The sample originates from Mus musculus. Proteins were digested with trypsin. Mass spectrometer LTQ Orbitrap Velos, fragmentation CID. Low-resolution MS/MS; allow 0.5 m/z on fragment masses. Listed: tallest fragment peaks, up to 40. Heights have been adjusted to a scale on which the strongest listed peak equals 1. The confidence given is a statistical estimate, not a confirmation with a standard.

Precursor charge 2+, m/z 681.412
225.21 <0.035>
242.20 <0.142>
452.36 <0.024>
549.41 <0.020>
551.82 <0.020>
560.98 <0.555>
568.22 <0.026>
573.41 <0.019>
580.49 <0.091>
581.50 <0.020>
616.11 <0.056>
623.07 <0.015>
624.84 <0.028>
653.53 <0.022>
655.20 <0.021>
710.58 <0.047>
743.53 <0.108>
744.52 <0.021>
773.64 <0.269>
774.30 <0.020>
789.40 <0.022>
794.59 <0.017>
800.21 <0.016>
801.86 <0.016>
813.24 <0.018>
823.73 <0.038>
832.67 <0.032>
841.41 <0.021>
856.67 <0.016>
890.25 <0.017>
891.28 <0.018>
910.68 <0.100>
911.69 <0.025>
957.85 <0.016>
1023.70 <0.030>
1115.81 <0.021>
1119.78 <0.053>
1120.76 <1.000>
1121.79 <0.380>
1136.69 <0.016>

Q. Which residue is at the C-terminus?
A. Lysine [K].

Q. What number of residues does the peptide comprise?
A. It has 12 residues.

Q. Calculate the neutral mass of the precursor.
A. The calculation (m/z − 1.00728) × 2 returns 1360.809 Da.

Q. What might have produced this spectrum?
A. IQPLSLEELLAK(+8)
Assignment confidence: 99%
Also possible: none in contention

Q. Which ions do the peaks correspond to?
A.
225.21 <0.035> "b2-NH3"
242.20 <0.142> "b2"
452.36 <0.024> "n/a"
549.41 <0.020> "n/a"
551.82 <0.020> "n/a"
560.98 <0.555> "y10^2"
568.22 <0.026> "n/a"
573.41 <0.019> "n/a"
580.49 <0.091> "n/a"
581.50 <0.020> "y5"
616.11 <0.056> "y11-H2O^2"
623.07 <0.015> "n/a"
624.84 <0.028> "n/a"
653.53 <0.022> "n/a"
655.20 <0.021> "n/a"
710.58 <0.047> "y6"
743.53 <0.108> "n/a"
744.52 <0.021> "n/a"
773.64 <0.269> "n/a"
774.30 <0.020> "n/a"
789.40 <0.022> "n/a"
794.59 <0.017> "n/a"
800.21 <0.016> "n/a"
801.86 <0.016> "n/a"
813.24 <0.018> "n/a"
823.73 <0.038> "y7"
832.67 <0.032> "n/a"
841.41 <0.021> "n/a"
856.67 <0.016> "n/a"
890.25 <0.017> "n/a"
891.28 <0.018> "n/a"
910.68 <0.100> "y8"
911.69 <0.025> "y8 13C"
957.85 <0.016> "n/a"
1023.70 <0.030> "n/a"
1115.81 <0.021> "n/a"
1119.78 <0.053> "b10-NH3"
1120.76 <1.000> "y10"
1121.79 <0.380> "y10 13C"
1136.69 <0.016> "n/a"